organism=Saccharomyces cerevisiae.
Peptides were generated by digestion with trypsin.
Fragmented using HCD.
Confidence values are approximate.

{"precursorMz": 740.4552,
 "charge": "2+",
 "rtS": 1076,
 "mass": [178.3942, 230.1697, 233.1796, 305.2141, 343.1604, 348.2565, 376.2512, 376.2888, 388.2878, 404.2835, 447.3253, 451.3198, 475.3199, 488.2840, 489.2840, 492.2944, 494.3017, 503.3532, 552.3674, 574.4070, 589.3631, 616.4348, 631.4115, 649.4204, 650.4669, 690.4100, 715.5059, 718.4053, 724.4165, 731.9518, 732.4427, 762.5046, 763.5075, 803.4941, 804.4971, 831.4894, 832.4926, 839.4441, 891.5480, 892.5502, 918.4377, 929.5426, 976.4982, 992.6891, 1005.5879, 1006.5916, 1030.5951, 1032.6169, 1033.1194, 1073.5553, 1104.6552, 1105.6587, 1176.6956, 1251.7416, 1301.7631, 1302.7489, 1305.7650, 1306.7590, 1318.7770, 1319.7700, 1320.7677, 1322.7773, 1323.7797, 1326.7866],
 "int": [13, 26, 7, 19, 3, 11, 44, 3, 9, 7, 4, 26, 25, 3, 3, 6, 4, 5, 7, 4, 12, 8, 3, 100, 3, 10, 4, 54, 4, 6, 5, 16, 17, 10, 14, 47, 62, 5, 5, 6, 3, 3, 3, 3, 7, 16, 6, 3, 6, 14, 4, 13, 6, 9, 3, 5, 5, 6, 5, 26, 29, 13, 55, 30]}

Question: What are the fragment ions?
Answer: 451.3198 is y(1), 552.3674 is y(2), 649.4204 is y(3), 762.5046 is y(4), 891.5480 is y(5), 1005.5879 is y(6), 1104.6552 is y(7), 376.2512 is b(1), 475.3199 is b(2), 589.3631 is b(3), 718.4053 is b(4), 831.4894 is b(5), 631.4115 is y(3)-18, 348.2565 is a(1), 447.3253 is a(2), 690.4100 is a(4), 803.4941 is a(5), 343.1604 is internal VNE, 305.2141 is intact tag

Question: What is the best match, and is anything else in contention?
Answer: (tmtpro)-AVNELPTK(tmtpro)
Confidence in the match: very strong

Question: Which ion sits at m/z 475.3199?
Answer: m/z: 475.3199 | Ion: b(2) | Description: the first 2 residues (AV), charge 1+

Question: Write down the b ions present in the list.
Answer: b1, b2, b3, b4 and b5.

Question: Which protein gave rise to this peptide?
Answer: Acyl-CoA-binding protein (ACB1, P31787), residues 12 to 19.